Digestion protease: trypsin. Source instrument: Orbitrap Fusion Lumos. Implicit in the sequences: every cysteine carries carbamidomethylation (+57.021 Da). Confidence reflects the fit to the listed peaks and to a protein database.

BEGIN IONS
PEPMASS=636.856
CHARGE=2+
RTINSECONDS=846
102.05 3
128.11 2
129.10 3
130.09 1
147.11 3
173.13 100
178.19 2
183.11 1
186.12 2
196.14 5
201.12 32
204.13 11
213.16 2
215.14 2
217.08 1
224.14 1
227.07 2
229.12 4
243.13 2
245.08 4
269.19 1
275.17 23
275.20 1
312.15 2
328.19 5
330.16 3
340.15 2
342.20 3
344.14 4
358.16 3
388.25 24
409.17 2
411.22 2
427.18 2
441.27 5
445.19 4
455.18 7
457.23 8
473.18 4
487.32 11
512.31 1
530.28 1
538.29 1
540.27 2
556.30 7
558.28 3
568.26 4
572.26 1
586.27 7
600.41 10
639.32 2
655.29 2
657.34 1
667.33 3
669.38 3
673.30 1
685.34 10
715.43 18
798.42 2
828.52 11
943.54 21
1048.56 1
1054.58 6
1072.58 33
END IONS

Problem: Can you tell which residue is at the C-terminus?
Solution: Lysine, i.e. K.

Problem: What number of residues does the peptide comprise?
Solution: It contains 12 residues.

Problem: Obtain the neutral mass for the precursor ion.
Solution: Result 1271.697 Da; calc: (m/z − 1.00728) × 2.

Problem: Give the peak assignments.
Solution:
  173.13 a2
  1072.58 y10
  201.12 b2
  388.25 y4
  275.17 y3
  943.54 y9
  715.43 y7
  487.32 y5
  828.52 y8
  204.13 y2
  600.41 y6
  457.23 internal DLDL
  1054.58 y10-H2O
  441.27 internal LDLV
  328.19 internal DLV
  344.14 internal DLD
  445.19 b4
  473.18 internal EDLD
  245.08 internal ED
  229.12 internal DL
  358.16 internal LED
  147.11 y1
  558.28 b5
  330.16 b3
  129.10 y1-H2O
  342.20 internal LDL
  102.05 imm(E)
  215.14 internal LE-CO
  243.13 internal LE
  427.18 b4-H2O
  186.12 y2-H2O
  227.07 internal ED-H2O
  312.15 b3-H2O
  540.27 b5-H2O
  340.15 internal LED-H2O
  213.16 internal LV
  655.29 b6-H2O
  673.30 b6
  530.28 a5
  130.09 y1-NH3
  217.08 internal ED-CO
  183.11 b2-H2O

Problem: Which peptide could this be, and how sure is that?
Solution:
1. SLEDLDLVIAGK, probability 99%